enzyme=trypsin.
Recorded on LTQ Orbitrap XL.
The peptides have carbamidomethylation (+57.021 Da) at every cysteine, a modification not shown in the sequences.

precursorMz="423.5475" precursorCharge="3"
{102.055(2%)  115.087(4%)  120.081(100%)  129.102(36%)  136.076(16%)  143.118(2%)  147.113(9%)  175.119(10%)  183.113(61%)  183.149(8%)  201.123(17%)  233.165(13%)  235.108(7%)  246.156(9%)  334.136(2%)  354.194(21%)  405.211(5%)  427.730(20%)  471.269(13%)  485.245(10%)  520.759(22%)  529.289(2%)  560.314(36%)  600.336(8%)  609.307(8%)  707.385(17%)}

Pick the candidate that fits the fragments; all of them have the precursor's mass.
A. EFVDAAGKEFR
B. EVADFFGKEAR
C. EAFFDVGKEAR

B: EVADFFGKEAR. Count the b and y ions that match: 3 for A, 8 for B and 3 for C.

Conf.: secure
Peak assignments: 102.055 a1+, 120.081 F immonium, 175.119 y1+, 201.123 a2+, 246.156 y2+, 354.194 y6++, 427.730 y7++, 485.245 y8++, 520.759 y9++, 560.314 y5+, 707.385 y6+